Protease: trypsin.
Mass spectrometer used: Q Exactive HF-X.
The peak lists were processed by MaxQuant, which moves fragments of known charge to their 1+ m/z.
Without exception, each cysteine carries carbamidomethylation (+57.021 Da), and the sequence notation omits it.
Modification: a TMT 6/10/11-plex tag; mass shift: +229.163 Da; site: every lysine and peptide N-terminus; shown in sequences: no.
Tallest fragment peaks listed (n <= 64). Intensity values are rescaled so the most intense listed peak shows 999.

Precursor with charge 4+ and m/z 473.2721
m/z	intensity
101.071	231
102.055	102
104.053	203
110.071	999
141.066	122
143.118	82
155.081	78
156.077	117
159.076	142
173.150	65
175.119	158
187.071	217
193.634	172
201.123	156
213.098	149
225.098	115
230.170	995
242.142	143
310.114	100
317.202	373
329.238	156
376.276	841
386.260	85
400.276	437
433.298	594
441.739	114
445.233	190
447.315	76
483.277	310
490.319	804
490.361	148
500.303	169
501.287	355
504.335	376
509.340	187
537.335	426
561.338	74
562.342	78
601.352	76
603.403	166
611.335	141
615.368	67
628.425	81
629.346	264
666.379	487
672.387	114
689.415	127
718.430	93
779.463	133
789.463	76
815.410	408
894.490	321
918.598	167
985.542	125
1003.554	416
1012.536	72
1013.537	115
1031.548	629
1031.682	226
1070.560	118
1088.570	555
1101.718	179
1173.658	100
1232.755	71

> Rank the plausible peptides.
VAHEIN(deam)HGIGQAGK
Assignment confidence: 0.98

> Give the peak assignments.
mz,ion
101.071,Q immonium
102.055,E immonium
110.071,H immonium
230.170,whole tag
310.114,int(N(deam)HG)
329.238,b1
376.276,y1
400.276,b2
433.298,y2
504.335,y3
509.340,a3
537.335,b3
615.368,y4-17
666.379,b4
672.387,y5-17
689.415,y5
779.463,b5
894.490,b6
1003.554,a7
1013.537,b7-18
1031.548,b7
1070.560,b8-18
1088.570,b8